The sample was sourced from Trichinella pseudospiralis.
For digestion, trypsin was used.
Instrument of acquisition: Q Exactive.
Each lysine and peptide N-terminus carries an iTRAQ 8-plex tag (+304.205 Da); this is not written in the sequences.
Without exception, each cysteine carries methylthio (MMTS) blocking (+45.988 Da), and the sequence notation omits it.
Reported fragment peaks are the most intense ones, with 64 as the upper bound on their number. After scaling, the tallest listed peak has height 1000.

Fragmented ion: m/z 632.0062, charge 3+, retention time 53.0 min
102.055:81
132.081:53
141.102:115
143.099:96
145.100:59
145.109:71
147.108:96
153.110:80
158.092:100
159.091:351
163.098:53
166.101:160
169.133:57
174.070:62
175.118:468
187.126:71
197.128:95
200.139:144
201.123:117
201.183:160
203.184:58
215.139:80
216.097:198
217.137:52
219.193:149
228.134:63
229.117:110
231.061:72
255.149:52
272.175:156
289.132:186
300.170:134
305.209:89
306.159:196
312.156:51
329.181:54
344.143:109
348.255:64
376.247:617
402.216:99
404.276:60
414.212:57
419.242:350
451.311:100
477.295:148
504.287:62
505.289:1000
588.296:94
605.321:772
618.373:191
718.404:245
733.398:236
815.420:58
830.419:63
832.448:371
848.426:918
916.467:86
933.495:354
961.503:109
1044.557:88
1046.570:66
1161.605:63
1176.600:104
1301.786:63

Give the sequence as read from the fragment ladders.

Precursor m/z 632.0062, charge 3+, neutral mass 1892.997 Da.

y series, read from the C-terminus, starting from water plus a proton (19.018):
y1 175.118: +156.100 = R
y2 306.159: +131.041 = M
y3 419.242: +113.083 = L/I
y4 605.321: +186.079 = W
y5 718.404: +113.083 = L/I
y6 832.448: +114.044 = N
y7 933.495: +101.047 = T
y8 1046.570: +113.075 = L/I
y9 1161.605: +115.035 = D
Mass difference, last y ion to MH+: 732.40 = a gap, left open

Here is the b series, read from the N-terminus and starting from a proton (1.007):
b1 376.247: +375.240 = A with the terminal +304.21
b2 505.289: +129.042 = E
b3 618.373: +113.084 = L/I
b4 733.398: +115.025 = D
b5 848.426: +115.028 = D
b6 961.503: +113.077 = L/I
b8 1176.600: +215.097 = possibly N + T, or Q + S

The matching sequence is AEIDDLTNIWLMR, which has a calculated mass of 1892.997 Da. Caveat: nothing in these steps tells L from I.

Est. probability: 0.99
Identified fragments:
102.055	immonium E
158.092	y1-17
159.091	immonium W
175.118	y1
197.128	LT-18 internal
200.139	NI-28 internal
201.123	ID-28 internal
215.139	LT internal
216.097	TN internal
228.134	NI internal
229.117	ID internal
231.061	DD internal
272.175	IW-28 internal
289.132	y2-17
300.170	IW internal
305.209	whole tag
306.159	y2
329.181	LTN internal
344.143	IDD internal
348.255	a1
376.247	b1
402.216	y3-17
414.212	NIW internal
419.242	y3
477.295	a2
505.289	b2
588.296	y4-17
605.321	y4
618.373	b3
718.404	y5
733.398	b4
815.420	y6-17
830.419	b5-18
832.448	y6
848.426	b5
916.467	y7-17
933.495	y7
961.503	b6
1044.557	b7-18
1046.570	y8
1161.605	y9
1176.600	b8